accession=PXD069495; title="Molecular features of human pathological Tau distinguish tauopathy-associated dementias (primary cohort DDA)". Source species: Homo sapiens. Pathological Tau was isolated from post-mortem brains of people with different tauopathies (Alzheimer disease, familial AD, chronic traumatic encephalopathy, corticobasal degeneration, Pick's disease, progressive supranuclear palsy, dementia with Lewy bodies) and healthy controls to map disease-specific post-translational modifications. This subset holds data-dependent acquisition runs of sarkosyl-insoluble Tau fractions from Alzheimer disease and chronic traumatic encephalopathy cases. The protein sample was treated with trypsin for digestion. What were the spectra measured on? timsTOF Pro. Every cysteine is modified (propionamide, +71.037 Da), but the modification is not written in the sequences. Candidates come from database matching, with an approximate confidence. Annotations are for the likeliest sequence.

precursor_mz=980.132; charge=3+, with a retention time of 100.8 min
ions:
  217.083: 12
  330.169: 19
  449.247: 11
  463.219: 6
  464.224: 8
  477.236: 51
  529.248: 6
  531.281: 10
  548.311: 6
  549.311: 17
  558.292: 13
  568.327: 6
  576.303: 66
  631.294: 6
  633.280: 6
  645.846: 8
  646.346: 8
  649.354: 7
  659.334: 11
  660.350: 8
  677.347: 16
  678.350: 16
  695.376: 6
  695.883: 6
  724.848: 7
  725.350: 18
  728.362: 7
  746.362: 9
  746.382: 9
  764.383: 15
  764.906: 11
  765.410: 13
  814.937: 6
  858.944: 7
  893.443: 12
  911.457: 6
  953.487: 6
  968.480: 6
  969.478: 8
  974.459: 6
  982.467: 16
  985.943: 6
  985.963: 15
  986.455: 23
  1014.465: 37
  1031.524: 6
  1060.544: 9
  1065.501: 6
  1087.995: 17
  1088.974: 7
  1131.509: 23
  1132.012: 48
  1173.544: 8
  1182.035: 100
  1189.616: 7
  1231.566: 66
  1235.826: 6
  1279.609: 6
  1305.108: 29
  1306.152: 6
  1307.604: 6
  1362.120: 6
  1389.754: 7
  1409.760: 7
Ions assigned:
| m/z | ion |
|---|---|
| 568.33 | y4 |
| 449.25 | y7 2+ +TID |
| 1060.54 | y8 +Y |
| 985.94 | y16 2+ |
| 1014.47 | y17 2+ +G |
| 1088.00 | y18 2+ +F |
| 1131.51 | y19 2+ +S |
| 1182.04 | y20 2+ +T |
| 1231.57 | y21 2+ +V |
| 1305.11 | y22 2+ +F |
| 217.08 | b2 +TD |
| 330.17 | b3 +I |
| 477.24 | b4 +F |
| 576.30 | b5 +V |
| 677.35 | b6 +T |
| 764.38 | b7 +S |
| 911.46 | b8 +F |
| 968.48 | b9 +G |
| 1173.54 | y20-NH3 2+ |
| 558.29 | b5-H2O |
| 659.33 | b6-H2O |
| 746.38 | b7-H2O |
| 893.44 | b8-H2O |
| 548.31 | a5 |
| 649.35 | a6 |
| 974.46 | precursor-NH3 3+ |
| 969.48 | b9 13C |
| 1132.01 | y19 2+ 13C |
Match: TDIFVTSFGPVSDHDMEYTIDVFFR (prob. 90%)
Chemical formula: C135H192N30O42S
Calculated monoisotopic mass: 2937.3531 Da
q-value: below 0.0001
Organism: Homo sapiens